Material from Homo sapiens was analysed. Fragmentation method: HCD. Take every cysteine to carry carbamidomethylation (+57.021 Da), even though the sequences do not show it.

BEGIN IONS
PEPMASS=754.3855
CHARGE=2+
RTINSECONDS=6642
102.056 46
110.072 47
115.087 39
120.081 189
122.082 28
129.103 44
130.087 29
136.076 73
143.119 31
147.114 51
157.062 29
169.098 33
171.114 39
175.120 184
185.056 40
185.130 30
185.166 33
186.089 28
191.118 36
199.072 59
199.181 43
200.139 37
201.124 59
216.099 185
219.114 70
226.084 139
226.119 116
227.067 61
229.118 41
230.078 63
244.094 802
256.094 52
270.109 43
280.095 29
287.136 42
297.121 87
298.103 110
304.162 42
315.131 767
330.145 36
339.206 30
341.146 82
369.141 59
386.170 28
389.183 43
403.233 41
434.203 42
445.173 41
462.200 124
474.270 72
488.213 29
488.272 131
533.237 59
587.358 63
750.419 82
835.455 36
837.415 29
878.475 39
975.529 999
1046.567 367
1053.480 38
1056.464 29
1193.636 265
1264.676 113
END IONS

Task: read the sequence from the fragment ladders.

At charge 2+, a precursor m/z of 754.3855 gives a neutral mass of 1506.756 Da.

Here is the y series, read from the C-terminus and starting from water plus a proton (19.018):
y1 175.120: +156.102 = R
y2 304.162: +129.042 = E
y3 403.233: +99.071 = V
y4 474.270: +71.037 = A
y5 587.358: +113.088 = L/I
y6 750.419: +163.061 = Y
y7 878.475: +128.056 = Q
y8 975.529: +97.054 = P
y9 1046.567: +71.038 = A
y10 1193.636: +147.069 = F
y11 1264.676: +71.040 = A
The last y ion falls 243.09 short of MH+, which corresponds to a gap that may be D + Q, or E + N, or G + W (this step gives no order)

b series, N-terminal end first, starting from the mass of a proton (1.007):
b2 244.094: +243.087 = a gap that may be D + Q, or E + N, or G + W (this step gives no order)
b3 315.131: +71.037 = A
b4 462.200: +147.069 = F
b5 533.237: +71.037 = A

These steps get as far as {243.087}AFAPQYLAVER, leaving the gaps open. Read L as L or I.

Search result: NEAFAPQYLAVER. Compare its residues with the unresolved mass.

The gap of 243.087 is NE, calculated 243.086.
Calculated mass 1506.747 Da; observed 1506.756 Da.

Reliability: 99%
Fragment assignments: 102.06 = imm E, 120.08 = imm F, 136.08 = imm Y, 143.12 = internal-AV-CO, 169.10 = internal-AP, 171.11 = internal-AV, 175.12 = y1+, 185.13 = internal-LA, 191.12 = internal-AF-CO, 201.12 = internal-VE-CO, 216.10 = a2+, 219.11 = internal-AF, 226.08 = b2-H2O+, 226.12 = internal-PQ, 227.07 = b2-NH3+, 229.12 = internal-VE, 244.09 = b2+, 287.14 = a3+, 297.12 = b3-H2O+, 298.10 = b3-NH3+, 304.16 = y2+, 315.13 = b3+, 389.18 = internal-PQY, 403.23 = y3+, 434.20 = a4+, 445.17 = b4-NH3+, 462.20 = b4+, 474.27 = y4+, 488.27 = y8++, 533.24 = b5+, 587.36 = y5+, 750.42 = y6+, 878.48 = y7+, 975.53 = y8+, 1046.57 = y9+, 1193.64 = y10+, 1264.68 = y11+